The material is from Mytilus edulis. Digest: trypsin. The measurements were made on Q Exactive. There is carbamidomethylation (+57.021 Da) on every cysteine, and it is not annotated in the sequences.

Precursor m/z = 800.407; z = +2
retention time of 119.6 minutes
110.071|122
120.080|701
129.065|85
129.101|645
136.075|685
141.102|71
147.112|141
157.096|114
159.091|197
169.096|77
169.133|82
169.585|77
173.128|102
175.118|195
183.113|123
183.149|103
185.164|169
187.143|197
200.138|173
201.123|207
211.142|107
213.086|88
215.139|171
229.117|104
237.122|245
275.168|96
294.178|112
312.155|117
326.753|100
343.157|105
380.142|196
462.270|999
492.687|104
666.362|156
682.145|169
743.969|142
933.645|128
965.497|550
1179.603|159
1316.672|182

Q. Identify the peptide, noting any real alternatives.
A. GVTYDVGLEGFPAFK (0.99)

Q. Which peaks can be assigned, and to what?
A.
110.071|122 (?)
120.080|701 (imm. F)
129.065|85 (?)
129.101|645 (a2)
136.075|685 (imm. Y)
141.102|71 (internal PA-CO)
147.112|141 (y1)
157.096|114 (b2)
159.091|197 (?)
169.096|77 (internal PA)
169.133|82 (?)
169.585|77 (?)
173.128|102 (internal VT-CO)
175.118|195 (?)
183.113|123 (internal VT-H2O)
183.149|103 (?)
185.164|169 (?)
187.143|197 (?)
200.138|173 (?)
201.123|207 (internal VT)
211.142|107 (?)
213.086|88 (?)
215.139|171 (?)
229.117|104 (?)
237.122|245 (?)
275.168|96 (?)
294.178|112 (y2)
312.155|117 (?)
326.753|100 (?)
343.157|105 (?)
380.142|196 (internal TYD)
462.270|999 (y4)
492.687|104 (?)
666.362|156 (y6)
682.145|169 (?)
743.969|142 (?)
933.645|128 (?)
965.497|550 (y9)
1179.603|159 (y11)
1316.672|182 (?)

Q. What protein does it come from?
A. COL18A (MEDL_2178, A0A8S3PV14), residues 28 to 42 (other genes whose proteins hold it: 2).

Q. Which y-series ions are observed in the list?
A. y1, y2, y4, y6, y9 and y11.